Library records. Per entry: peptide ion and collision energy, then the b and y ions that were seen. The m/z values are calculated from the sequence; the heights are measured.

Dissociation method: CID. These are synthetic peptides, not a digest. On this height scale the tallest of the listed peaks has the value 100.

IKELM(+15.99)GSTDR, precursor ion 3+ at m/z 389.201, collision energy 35
175.119=10.1% y1, 242.186=5.8% b2, 268.127=2.9% y5++, 290.146=4.3% y2, 316.178=31.9% b5++
341.645=14.5% y6++, 344.689=4.3% b6++, 371.229=4.3% b3, 462.708=7.2% y8++, 478.226=7.2% y4
484.313=4.3% b4, 496.242=2.9% b9++, 526.756=100.0% y9++, 535.247=50.7% y5, 631.348=4.3% b5

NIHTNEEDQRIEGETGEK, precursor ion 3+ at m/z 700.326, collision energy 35
276.155=2.8% y2, 365.193=4.2% b3, 434.225=13.9% y4, 466.241=2.8% b4, 509.762=4.2% y9++
573.791=93.0% y10++, 619.281=61.1% b10++, 620.289=6.9% y6, 631.305=6.9% y11++, 709.326=2.8% b6
740.345=2.8% b12++, 749.331=2.8% y7, 760.347=4.2% y13++, 817.369=23.6% y14++, 833.377=8.3% b14++
838.369=2.8% b7, 862.415=2.8% y8, 867.892=75.0% y15++, 883.901=1.4% b15++, 936.422=100.0% y16++
953.396=40.3% b8, 976.933=4.2% b17++, 1146.575=1.4% y10

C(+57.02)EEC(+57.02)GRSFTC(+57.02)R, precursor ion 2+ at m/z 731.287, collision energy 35
290.081=12.0% b2, 335.150=8.0% y2, 419.123=16.0% b3, 436.197=16.0% y3, 442.214=12.0% y7++
513.692=8.0% b8++, 522.229=60.0% y8++, 579.154=8.0% b4, 583.266=16.0% y4, 586.750=100.0% y9++
651.272=8.0% y10++, 670.298=56.0% y5, 792.276=16.0% b6, 879.308=4.0% b7, 1026.377=36.0% b8
1127.424=8.0% b9, 1287.455=16.0% b10

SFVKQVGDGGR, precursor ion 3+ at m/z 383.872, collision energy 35
202.598=1.0% y4++, 231.639=2.0% b4++, 235.108=21.0% b2, 280.643=1.0% y6++, 289.162=6.0% y3
334.176=4.0% b3, 345.203=3.0% b6++, 373.713=6.0% b7++, 404.189=6.0% y4, 408.720=13.0% y8++
431.227=3.0% b8++, 458.254=100.0% y9++, 459.738=8.0% b9++, 461.210=10.0% y5, 462.271=3.0% b4
590.330=2.0% b5, 689.398=2.0% b6

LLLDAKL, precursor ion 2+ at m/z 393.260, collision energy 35
132.102=1.0% y1, 227.175=42.0% b2, 280.176=1.0% y5++, 327.713=2.0% b6++, 331.234=7.0% y3
340.259=5.0% b3, 446.261=12.0% y4, 455.286=4.0% b4, 526.324=1.0% b5, 559.345=100.0% y5
654.419=4.0% b6, 672.429=5.0% y6

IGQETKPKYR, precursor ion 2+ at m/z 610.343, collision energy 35
175.119=2.0% y1, 299.171=6.0% b3, 338.182=7.0% y2, 396.740=1.0% y6++, 428.214=9.0% b4
466.277=5.0% y3, 525.291=15.0% y8++, 529.262=7.0% b5, 553.801=67.0% y9++, 563.330=100.0% y4
657.357=10.0% b6, 691.425=23.0% y5, 754.409=2.0% b7, 792.473=44.0% y6, 882.504=2.0% b8
921.515=21.0% y7, 1045.568=6.0% b9, 1106.595=2.0% y9

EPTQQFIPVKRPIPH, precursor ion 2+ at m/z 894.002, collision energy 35
253.130=1.0% y2, 463.266=2.0% y4, 472.295=1.0% y8++, 584.267=1.0% b5, 602.372=2.0% y10++
619.367=12.0% y5, 666.401=2.0% y11++, 730.430=5.0% y12++, 731.336=4.0% b6, 747.462=9.0% y6
767.941=6.0% b13++, 780.954=13.0% y13++, 816.467=48.0% b14++, 829.480=26.0% y14++, 844.420=11.0% b7
846.531=3.0% y7, 943.584=100.0% y8, 1040.541=2.0% b9, 1056.668=16.0% y9, 1203.736=13.0% y10
1324.737=5.0% b11, 1331.795=5.0% y11, 1534.874=11.0% b13

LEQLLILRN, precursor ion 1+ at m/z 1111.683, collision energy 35
371.193=5.0% b3, 402.246=2.0% y3, 484.277=28.0% b4, 515.330=4.0% y4, 597.361=28.0% b5
628.414=4.0% y5, 710.445=31.0% b6, 741.498=4.0% y6, 823.529=6.0% b7, 869.557=85.0% y7
979.630=100.0% b8, 998.599=7.0% y8

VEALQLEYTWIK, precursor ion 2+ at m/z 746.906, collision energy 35
229.118=10.0% b2, 260.197=6.0% y2, 300.155=26.0% b3, 413.239=16.0% b4, 446.276=30.0% y3
540.790=1.0% y8++, 541.298=22.0% b5, 547.324=38.0% y4, 597.332=6.0% y9++, 632.850=16.0% y10++
654.382=27.0% b6, 697.372=12.0% y11++, 710.387=51.0% y5, 783.425=19.0% b7, 839.430=86.0% y6
946.488=26.0% b8, 952.514=100.0% y7, 1047.536=17.0% b9, 1080.572=86.0% y8, 1193.656=23.0% y9
1233.615=10.0% b10, 1264.694=43.0% y10, 1346.699=18.0% b11

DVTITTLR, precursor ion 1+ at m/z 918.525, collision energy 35
316.150=3.0% b3, 389.251=1.0% y3, 429.234=2.0% b4, 490.298=3.0% y4, 530.282=2.0% b5
603.382=2.0% y5, 704.430=4.0% y6, 803.499=100.0% y7

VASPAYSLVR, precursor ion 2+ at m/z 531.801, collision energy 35
171.113=6.0% b2, 258.145=14.0% b3, 274.187=2.0% y2, 387.271=2.0% y3, 403.232=44.0% y7++
426.235=2.0% b5, 446.748=100.0% y8++, 474.303=7.0% y4, 589.298=4.0% b6, 637.367=14.0% y5
708.404=5.0% y6, 789.414=1.0% b8, 805.457=49.0% y7, 888.483=2.0% b9, 892.489=34.0% y8
963.526=3.0% y9

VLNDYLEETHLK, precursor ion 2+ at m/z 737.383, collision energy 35
213.160=2.0% b2, 260.197=5.0% y2, 327.203=3.0% b3, 378.698=2.0% y6++, 397.256=9.0% y3
442.230=11.0% b4, 498.303=21.0% y4, 516.772=5.0% y8++, 574.285=4.0% y9++, 605.293=13.0% b5
607.788=1.0% b10++, 627.346=28.0% y5, 631.307=100.0% y10++, 687.849=38.0% y11++, 718.377=8.0% b6
756.389=57.0% y6, 847.420=5.0% b7, 869.473=67.0% y7, 976.462=5.0% b8, 1032.536=43.0% y8
1077.510=2.0% b9, 1147.563=26.0% y9, 1214.569=8.0% b10, 1261.606=43.0% y10, 1327.653=13.0% b11